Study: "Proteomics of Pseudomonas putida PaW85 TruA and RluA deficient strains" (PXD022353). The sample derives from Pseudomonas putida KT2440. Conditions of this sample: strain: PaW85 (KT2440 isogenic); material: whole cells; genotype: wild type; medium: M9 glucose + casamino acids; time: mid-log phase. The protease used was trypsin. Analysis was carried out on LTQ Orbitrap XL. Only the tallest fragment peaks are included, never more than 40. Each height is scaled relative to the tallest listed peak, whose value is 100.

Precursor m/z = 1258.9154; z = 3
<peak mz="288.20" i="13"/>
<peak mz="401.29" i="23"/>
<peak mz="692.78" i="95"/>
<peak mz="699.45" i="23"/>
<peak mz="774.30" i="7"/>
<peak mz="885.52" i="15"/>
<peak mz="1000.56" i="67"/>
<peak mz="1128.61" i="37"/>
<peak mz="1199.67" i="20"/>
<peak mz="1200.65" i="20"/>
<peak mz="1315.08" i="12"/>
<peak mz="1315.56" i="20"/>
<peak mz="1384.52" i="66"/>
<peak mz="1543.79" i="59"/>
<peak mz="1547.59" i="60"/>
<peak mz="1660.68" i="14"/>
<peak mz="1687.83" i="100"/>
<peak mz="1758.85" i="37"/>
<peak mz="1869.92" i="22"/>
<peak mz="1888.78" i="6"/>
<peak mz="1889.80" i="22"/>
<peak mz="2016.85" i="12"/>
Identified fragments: y2+ (288.20), y3+ (401.29), y6+ (699.45), y7+ (885.52), y8+ (1000.56), y9+ (1128.61), y10+ (1199.67), y14+ (1543.79), y16+ (1687.83), y17+ (1758.85), b12+ (1384.52), b12++ (692.78), b13+ (1547.59), b13++ (774.30), b14+ (1660.68), b16+ (1888.78), b17+ (2016.85), y18-NH3+ (1869.92), b25-H2O++ (1315.08), b25-NH3++ (1315.56)
Plausible peptides:
1. RMFSGEMDMNNAYLDIQAGSGGTEAQDWANILLR: 90%
Precursor error: +0.2 ppm
Explained intensity: 94%
Backbone bonds with an ion: 14 of 33
Protein's organism: Pseudomonas putida